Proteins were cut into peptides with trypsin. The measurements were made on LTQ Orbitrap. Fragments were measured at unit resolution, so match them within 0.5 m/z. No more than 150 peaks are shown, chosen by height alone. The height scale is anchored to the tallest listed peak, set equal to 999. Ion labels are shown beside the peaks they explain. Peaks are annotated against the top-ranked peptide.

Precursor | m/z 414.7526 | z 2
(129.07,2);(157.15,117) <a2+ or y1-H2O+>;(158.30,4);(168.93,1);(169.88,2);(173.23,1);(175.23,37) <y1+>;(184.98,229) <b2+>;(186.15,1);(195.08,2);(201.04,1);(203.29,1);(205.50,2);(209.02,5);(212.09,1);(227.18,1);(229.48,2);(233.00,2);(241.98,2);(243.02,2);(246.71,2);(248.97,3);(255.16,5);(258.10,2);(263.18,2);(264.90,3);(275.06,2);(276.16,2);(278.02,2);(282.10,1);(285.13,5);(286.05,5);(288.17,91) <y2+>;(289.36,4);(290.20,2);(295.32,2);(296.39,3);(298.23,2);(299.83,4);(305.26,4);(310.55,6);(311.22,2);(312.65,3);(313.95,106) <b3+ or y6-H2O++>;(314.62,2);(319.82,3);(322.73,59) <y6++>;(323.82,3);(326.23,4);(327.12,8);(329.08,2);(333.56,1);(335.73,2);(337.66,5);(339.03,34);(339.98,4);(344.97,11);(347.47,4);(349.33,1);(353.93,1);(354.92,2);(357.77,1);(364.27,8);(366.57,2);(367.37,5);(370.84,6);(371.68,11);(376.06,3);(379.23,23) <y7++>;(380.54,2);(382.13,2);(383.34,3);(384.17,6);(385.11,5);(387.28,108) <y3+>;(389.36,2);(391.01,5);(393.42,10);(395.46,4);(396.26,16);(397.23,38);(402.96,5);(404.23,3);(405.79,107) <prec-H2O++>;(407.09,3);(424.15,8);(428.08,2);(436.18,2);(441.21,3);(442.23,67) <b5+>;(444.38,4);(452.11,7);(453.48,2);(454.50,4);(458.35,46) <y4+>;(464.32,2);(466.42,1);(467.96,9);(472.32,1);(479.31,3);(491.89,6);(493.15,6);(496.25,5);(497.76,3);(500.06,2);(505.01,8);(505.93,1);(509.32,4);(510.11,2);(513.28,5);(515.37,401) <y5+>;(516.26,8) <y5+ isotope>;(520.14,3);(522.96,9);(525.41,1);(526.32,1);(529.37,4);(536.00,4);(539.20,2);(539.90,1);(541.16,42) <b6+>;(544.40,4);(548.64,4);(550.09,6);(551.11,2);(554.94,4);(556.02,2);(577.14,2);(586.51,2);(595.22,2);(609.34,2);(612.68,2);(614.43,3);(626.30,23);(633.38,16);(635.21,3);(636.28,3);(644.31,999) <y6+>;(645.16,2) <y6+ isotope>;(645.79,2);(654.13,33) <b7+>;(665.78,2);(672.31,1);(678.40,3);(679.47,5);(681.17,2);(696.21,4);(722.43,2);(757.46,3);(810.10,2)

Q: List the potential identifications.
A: ALEGAVLR
ID confidence: near certain
Next best: nothing close

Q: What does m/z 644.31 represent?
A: The ion observed at m/z 644.31 is y6+. It represents the last 6 residues (EGAVLR), charge 1+.

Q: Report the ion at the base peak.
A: Ion: y6+. m/z: 644.31. Corresponds to the last 6 residues (EGAVLR), charge 1+.

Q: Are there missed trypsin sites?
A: None.

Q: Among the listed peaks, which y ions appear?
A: y1, y2, y3, y4, y5, y6 and y7.